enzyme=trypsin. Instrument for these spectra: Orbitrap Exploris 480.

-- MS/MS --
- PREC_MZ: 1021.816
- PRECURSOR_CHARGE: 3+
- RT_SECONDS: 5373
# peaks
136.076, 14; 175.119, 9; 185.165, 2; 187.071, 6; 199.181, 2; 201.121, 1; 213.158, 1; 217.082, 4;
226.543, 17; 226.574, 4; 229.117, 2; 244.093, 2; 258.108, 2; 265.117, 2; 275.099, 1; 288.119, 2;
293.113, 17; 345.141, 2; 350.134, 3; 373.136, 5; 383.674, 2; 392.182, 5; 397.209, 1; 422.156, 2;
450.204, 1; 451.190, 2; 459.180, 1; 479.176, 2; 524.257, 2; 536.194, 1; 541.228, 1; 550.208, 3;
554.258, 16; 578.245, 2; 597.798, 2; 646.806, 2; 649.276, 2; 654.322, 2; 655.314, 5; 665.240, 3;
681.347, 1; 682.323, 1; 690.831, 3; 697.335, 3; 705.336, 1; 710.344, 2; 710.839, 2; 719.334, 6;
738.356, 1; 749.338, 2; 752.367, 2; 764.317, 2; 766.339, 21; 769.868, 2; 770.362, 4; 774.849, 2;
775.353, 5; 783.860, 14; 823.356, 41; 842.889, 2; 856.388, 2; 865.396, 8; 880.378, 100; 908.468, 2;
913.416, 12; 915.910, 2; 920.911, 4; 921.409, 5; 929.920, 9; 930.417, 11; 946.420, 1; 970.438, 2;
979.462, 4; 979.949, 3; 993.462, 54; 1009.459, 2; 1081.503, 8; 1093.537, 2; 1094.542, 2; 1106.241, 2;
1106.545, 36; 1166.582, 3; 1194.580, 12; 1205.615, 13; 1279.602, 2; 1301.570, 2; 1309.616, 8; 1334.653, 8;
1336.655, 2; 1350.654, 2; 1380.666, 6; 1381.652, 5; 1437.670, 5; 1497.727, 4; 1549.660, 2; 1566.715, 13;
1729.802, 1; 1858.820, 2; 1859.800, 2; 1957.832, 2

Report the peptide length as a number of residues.
Number of residues: 29.

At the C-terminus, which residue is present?
Residue: arginine (R).

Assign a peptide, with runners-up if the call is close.
TDANGVAHFPAIDAGEYEVIIGGPDSYER 0.98

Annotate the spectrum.
175.119: y1, 554.258: y4, 823.356: y7, 880.378: y8, 993.462: y9, 1106.545: y10, 1205.615: y11, 1334.653: y12, 1497.727: y13, 217.082: b2, 288.119: b3, 459.180: b5, 766.339: b8, 383.674: b8++, 913.416: b9, 1081.503: b11, 1194.580: b12, 597.798: b12++, 1309.616: b13, 655.314: b13++, 1380.666: b14, 690.831: b14++, 1437.670: b15, 719.334: b15++, 1566.715: b16, 783.860: b16++, 1729.802: b17, 865.396: b17++, 1858.820: b18, 929.920: b18++, 979.462: b19++, 450.204: y3-NH3, 541.228: b6-NH3, 646.806: b13-NH3++, 682.323: b14-NH3++, 710.344: b15-H2O++, 774.849: b16-H2O++, 775.353: b16-NH3++, 856.388: b17-H2O++, 920.911: b18-H2O++, 921.409: b18-NH3++, 970.438: b19-H2O++, 738.356: a8, 185.165: internal VI-CO, 187.071: internal DA, 201.121: internal ID-CO, 213.158: internal VI, 229.117: internal ID, 244.093: internal DAG, 258.108: internal AGE, 265.117: internal EY-CO, 293.113: internal EY, 350.134: internal GEY, 373.136: internal DAGE, 392.182: internal YEV, 397.209: internal PAID, 422.156: internal EYE, 479.176: internal GEYE, 136.076: immonium Y, 930.417: b18++ iso1